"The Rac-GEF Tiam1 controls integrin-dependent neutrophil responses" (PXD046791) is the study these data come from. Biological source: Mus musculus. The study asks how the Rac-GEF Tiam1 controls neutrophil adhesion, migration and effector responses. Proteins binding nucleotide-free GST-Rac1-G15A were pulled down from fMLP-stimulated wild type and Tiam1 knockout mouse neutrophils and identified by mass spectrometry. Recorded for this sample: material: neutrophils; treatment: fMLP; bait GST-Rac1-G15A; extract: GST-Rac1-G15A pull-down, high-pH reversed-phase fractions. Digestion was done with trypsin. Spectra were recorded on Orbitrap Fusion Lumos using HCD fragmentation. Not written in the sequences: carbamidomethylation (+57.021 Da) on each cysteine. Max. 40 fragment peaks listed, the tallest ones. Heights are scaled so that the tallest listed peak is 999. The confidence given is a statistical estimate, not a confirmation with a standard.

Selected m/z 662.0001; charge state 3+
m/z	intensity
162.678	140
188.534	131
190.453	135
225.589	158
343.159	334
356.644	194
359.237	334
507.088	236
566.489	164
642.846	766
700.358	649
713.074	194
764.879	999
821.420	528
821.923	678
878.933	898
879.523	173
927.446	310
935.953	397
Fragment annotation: no ion series assigned
Best hit: no confident match